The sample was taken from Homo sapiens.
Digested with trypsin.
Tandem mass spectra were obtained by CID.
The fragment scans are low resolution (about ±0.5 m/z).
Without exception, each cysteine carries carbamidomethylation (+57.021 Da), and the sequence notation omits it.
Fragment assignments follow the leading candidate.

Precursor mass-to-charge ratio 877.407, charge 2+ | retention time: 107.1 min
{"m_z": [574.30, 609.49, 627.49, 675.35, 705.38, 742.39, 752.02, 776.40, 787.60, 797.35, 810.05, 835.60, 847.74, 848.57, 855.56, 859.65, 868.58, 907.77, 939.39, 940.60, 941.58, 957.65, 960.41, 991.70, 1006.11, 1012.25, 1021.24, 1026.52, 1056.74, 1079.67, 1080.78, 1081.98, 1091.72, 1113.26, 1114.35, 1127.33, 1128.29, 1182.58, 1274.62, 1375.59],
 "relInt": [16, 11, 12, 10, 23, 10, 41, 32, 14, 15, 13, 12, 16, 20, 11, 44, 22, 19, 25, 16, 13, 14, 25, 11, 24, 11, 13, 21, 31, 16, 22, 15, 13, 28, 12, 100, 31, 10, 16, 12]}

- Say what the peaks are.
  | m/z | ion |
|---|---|
| 574.30 | y(4) |
| 705.38 | y(5) |
| 776.40 | y(6) |
| 797.35 | b(8)-H2O |
| 868.58 | prec-H2O++ |
| 939.39 | y(7) |
| 960.41 | b(9)-H2O |
| 1026.52 | y(8) |
| 1274.62 | y(10) |
| 1375.59 | y(11) |

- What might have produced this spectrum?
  {"ASGYTFTSYAMNWVR": "99%"}